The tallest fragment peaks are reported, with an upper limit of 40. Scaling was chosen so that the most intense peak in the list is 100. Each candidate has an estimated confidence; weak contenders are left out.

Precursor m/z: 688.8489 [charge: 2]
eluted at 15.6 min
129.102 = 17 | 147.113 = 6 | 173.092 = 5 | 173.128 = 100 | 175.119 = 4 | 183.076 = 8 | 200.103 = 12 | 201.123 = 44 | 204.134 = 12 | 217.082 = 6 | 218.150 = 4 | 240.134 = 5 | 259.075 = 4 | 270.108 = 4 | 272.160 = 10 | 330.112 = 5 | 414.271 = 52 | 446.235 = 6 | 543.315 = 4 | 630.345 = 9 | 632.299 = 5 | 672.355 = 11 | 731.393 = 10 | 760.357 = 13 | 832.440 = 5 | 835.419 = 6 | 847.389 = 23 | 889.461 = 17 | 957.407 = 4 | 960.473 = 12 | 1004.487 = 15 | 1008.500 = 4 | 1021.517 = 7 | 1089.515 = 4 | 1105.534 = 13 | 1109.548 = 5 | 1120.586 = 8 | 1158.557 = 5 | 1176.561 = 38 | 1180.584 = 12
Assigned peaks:
| m/z | ion |
|---|---|
| 147.11 | y1+ +K |
| 204.13 | y2+ +G |
| 414.27 | y4+ +PL |
| 543.32 | y5+ +E |
| 630.35 | y6+ +S |
| 731.39 | y7+ +T |
| 832.44 | y8+ +T |
| 889.46 | y9+ +G |
| 1004.49 | y10+ +D |
| 1105.53 | y11+ +T |
| 201.12 | b2+ +TV |
| 272.16 | b3+ +A |
| 129.10 | y1-H2O+ |
| 1158.56 | y12-H2O+ |
| 173.13 | a2+ |
| 173.09 | AT internal |
| 217.08 | TD internal |
Hits:
1) TVATDGTTSEPLGK, probability 0.99
Modifications: none | Elemental formula: C57H97N15O24 | Mass error: +0.1 ppm | Bond coverage: 11 of 13 | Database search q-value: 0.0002 | Neutral mass: 1375.683 Da
Probable co-eluting peptide: AQSELSGAADEAAR (2+, m/z 688.33): y1+ 175.12, b2+ 200.10, y4+ 446.24, y6+ 632.30, y8+ 760.36, y9+ 847.39, y10+ 960.47, y11+ 1089.52

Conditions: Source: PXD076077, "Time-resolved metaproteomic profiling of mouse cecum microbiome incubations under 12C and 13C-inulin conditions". Cecal microbial cells incubated anaerobically at 37 °C in 10-fold diluted Gifu medium with 4 g/l inulin or U-13C-inulin; proteins trypsin-digested; label-free DDA LC-MS/MS on Orbitrap Fusion. The sample was digested using trypsin. Setup: Orbitrap Fusion, HCD.